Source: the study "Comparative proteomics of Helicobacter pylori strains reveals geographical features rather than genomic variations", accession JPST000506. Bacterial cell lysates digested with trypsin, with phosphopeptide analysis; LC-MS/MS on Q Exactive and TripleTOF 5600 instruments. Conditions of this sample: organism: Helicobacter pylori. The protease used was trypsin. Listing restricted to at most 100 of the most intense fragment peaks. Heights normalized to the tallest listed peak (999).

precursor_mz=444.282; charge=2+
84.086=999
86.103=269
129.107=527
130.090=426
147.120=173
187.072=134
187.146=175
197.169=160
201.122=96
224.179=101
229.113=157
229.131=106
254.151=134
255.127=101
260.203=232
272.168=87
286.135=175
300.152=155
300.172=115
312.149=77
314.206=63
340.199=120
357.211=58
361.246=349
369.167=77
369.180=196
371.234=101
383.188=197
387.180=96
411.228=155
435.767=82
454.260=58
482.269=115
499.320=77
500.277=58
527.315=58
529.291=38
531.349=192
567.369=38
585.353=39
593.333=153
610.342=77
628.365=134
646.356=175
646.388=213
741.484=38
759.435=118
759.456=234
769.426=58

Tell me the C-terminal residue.
K = lysine.

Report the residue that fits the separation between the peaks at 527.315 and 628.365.
It works out to 101.050, which fits threonine (T) (residue mass 101.048).

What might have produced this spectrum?
KLDAVTLK
Estimated probability: 0.98

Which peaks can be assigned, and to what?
[(361.246, "y3"), (531.349, "y5"), (646.388, "y6"), (759.456, "y7"), (357.211, "b3"), (527.315, "b5"), (628.365, "b6"), (371.234, "b7^2+"), (224.179, "b2-H2O"), (411.228, "b4-NH3"), (499.320, "a5"), (435.767, "precursor-NH3^2+"), (300.152, "LDA internal"), (314.206, "VTL internal")]